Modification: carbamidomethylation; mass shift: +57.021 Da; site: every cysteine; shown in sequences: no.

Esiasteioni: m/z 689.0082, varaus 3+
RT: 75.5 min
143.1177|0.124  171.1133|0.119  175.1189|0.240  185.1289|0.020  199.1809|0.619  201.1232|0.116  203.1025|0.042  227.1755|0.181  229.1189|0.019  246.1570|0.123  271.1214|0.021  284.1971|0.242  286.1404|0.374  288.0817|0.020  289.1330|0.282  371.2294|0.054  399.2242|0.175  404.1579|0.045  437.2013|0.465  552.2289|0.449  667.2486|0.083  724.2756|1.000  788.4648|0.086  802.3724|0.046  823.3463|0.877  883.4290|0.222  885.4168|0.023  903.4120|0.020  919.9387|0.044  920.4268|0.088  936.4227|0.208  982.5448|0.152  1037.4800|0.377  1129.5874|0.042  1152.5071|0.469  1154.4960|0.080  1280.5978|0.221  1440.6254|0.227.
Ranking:
  ILGLDICKDTIVGDDMMR (firm)
Modified residues: only the fixed ones; Elemental formula: C86H149N23O29S3; Precursor mass error: -1.3 ppm; Explained intensity: 88%; Backbone bonds with an ion: 13 of 17; Observed mass: 2064.003 Da
Peaks accounted for: 175.1189 is y1, 437.2013 is y3, 552.2289 is y4, 667.2486 is y5, 724.2756 is y6, 823.3463 is y7, 936.4227 is y8, 1037.4800 is y9, 1152.5071 is y10, 1280.5978 is y11, 1440.6254 is y12, 919.9387 is y16²⁺, 227.1755 is b2, 284.1971 is b3, 1129.5874 is b10, 289.1330 is y2-NH3, 199.1809 is a2, 143.1177 is int(LG-CO), 171.1133 is int(LG), 201.1232 is int(LD-CO), 229.1189 is int(LD), 286.1404 is int(GLD), 288.0817 is int(GDD), 371.2294 is int(TIVG), 399.2242 is int(LGLD), 404.1579 is int(CKD)

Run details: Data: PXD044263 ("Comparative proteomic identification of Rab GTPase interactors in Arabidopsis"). Species: Arabidopsis thaliana. Sample details: strain: Col-0; material: roots; treatment: naphthyl acetic acid; dose: 5 µM; time: 3 days after treatment (17 days growth); medium: 0.3x Murashige and Skoog, 1% sucrose, liquid; extract: anti-GFP co-immunoprecipitation of crosslinked microsomes. The digestion used trypsin. Acquisition instrument: Q Exactive.